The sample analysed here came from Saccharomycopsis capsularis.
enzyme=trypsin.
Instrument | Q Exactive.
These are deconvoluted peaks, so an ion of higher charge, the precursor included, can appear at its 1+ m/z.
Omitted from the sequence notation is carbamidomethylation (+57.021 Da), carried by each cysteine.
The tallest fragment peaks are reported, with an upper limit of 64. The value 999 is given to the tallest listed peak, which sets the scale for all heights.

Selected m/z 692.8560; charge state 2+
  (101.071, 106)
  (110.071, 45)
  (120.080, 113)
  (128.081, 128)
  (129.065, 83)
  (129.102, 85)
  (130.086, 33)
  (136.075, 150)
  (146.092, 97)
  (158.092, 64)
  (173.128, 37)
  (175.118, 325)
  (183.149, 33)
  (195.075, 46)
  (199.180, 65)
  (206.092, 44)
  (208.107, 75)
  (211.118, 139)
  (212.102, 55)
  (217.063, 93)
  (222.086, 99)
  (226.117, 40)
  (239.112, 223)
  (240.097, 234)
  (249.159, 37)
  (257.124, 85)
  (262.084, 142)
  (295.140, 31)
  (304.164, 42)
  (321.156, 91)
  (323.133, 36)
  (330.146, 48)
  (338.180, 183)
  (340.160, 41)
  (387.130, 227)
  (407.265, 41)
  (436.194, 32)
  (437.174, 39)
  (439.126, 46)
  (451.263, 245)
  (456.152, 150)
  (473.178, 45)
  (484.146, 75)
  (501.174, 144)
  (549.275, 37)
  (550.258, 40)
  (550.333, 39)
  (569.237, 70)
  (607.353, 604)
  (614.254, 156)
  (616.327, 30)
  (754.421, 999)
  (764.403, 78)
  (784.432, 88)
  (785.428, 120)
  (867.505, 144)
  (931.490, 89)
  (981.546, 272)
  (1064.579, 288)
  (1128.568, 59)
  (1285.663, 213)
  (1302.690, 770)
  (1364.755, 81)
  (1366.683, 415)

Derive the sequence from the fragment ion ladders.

The neutral mass of the precursor (m/z 692.8560, 2+) is 1383.697 Da.

y series from the C-terminal end, starting value H2O + H+ (19.018):
y1 175.118: +156.100 = R
y2 338.180: +163.062 = Y
y3 451.263: +113.083 = L/I
y4 550.333: +99.070 = V
y5 607.353: +57.020 = G
y6 754.421: +147.068 = F
y7 867.505: +113.084 = L/I
y8 981.546: +114.041 = N
Step from the last y ion to MH+: 403.16 = an open gap

Combined: {403.16}NLFGVLYR. These steps give only the mass of each gap. L stands for leucine or isoleucine, which have the same mass.

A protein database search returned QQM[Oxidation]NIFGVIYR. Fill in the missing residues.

QQM[Oxidation] accounts for the 403.16 gap (calc. 403.153).
The peptide's calculated mass is 1383.697 Da.

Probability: 99%
What each peak is: 175.118 = y1 +R, 338.180 = y2 +Y, 451.263 = y3 +I, 550.333 = y4 +V, 607.353 = y5 +G, 754.421 = y6 +F, 867.505 = y7 +I, 981.546 = y8 +N, 257.124 = b2 +QQ, 158.092 = y1-NH3, 321.156 = y2-NH3, 1064.579 = y9-CH4SO, 239.112 = b2-H2O, 240.097 = b2-NH3, 340.160 = b3-CH4SO, 387.130 = b3-NH3, 501.174 = b4-NH3, 614.254 = b5-NH3, 101.071 = a1, 262.084 = internal M[Oxidation]N, 304.164 = internal FGV, 120.080 = F immonium, 136.075 = Y immonium